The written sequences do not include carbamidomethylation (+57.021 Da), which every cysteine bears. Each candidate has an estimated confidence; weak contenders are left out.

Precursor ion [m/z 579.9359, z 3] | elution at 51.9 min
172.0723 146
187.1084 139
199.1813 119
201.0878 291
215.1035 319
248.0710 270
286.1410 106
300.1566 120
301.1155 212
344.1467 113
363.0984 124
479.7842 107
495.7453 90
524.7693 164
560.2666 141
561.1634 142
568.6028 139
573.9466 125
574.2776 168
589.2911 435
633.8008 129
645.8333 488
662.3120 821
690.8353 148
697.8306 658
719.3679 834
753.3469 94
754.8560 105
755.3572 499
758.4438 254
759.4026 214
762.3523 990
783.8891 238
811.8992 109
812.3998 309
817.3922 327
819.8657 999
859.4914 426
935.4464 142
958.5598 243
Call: VDEAGFEAAMEEQRR
Confidence: high
Not ruled out: none close
Chemical formula: C71H112N22O27S
Monoisotopic mass: 1736.7788 Da
Share of listed intensity explained: 39%
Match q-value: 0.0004
From protein: Alanine--tRNA ligase (alaS, Q8X3W8)
Neutral mass: 1736.786 Da
Order taken from the database: A8-R15
Marked peaks: 187.11: a2 | 215.10: b2 | 344.15: b3 | 495.75: y8 2+ | 560.27: y9 2+ | 633.80: y10 2+ | 662.31: y11 2+ | 697.83: y12 2+ | 753.35: y13-H2O 2+ | 762.35: y13 2+ | 819.87: y14 2+

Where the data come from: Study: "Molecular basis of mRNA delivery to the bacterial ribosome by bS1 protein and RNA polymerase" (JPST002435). Sample organism: Escherichia coli. Sample conditions: fraction: peptide SEC fraction 11. Protease for the digest: trypsin. Fragmentation by HCD; spectra measured on Orbitrap Fusion Lumos.